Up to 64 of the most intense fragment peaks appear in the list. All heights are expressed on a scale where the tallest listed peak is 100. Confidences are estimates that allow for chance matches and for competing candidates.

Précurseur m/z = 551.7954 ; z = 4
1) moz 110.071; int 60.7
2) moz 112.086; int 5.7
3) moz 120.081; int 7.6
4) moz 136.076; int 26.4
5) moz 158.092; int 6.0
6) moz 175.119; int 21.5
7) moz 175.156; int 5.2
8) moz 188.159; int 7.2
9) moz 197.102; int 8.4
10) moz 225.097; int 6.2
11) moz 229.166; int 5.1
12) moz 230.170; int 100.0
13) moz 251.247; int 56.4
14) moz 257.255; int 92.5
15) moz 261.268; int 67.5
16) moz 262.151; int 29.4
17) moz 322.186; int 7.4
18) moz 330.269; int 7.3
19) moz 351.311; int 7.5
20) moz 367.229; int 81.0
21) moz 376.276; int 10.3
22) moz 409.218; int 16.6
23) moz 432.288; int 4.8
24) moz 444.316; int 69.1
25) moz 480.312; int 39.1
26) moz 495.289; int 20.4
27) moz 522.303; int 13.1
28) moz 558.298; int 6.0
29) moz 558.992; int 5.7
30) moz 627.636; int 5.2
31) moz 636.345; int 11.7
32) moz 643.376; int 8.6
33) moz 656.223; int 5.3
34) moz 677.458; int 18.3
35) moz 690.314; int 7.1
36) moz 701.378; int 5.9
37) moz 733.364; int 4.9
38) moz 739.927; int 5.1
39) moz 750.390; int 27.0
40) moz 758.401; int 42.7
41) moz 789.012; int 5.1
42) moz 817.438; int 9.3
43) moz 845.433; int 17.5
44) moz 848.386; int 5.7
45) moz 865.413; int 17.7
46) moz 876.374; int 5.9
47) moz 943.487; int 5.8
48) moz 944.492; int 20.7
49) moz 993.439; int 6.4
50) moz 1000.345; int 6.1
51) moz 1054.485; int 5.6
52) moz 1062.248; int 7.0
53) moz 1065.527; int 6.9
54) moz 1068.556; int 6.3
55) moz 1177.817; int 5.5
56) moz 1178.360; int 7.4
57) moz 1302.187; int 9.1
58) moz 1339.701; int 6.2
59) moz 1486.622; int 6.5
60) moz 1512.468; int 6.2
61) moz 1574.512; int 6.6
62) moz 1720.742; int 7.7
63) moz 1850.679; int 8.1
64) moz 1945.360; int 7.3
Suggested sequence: (+229.16)-HIYDSHK(+229.16)DNNISFR
Certainty: confident
PTMs: a TMT 6/10/11-plex tag on the N-terminus and a TMT 6/10/11-plex tag on K7
Calculated monoisotopic mass: 2203.1540 Da
Share of listed intensity explained: 47%
Backbone bonds with an ion: 12 of 13
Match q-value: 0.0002
Taxon: Mytilus galloprovincialis
Neutral mass: 2203.152 Da
Order not shown by the fragments: H6-K7
Fragment matches: H immonium = 110.071, R-NH3 immonium = 112.086, F immonium = 120.081, Y immonium = 136.076, y(1)-NH3 = 158.092, y(1) = 175.119, whole tag = 230.170, y(2) = 322.186, b(1) = 367.229, y(3) = 409.218, b(2) = 480.312, y(4) = 522.303, y(5) = 636.345, b(3) = 643.376, K(+229.16)DNN internal = 701.378, y(6)-NH3 = 733.364, y(6) = 750.390, b(4) = 758.401, a(5) = 817.438, b(5) = 845.433, y(7)-NH3 = 848.386, y(7) = 865.413

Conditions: Material from Mytilus galloprovincialis was analysed. Conditions of this sample: run type: fraction series; material: gills; mixed conditions: control, solvent control (acetone) and TDCPP 10 µg/L at 7 and 28 days; extract: high pH reversed-phase peptide fraction; fraction: fraction 7. The protease used was trypsin. MS/MS acquired on LTQ Orbitrap Elite.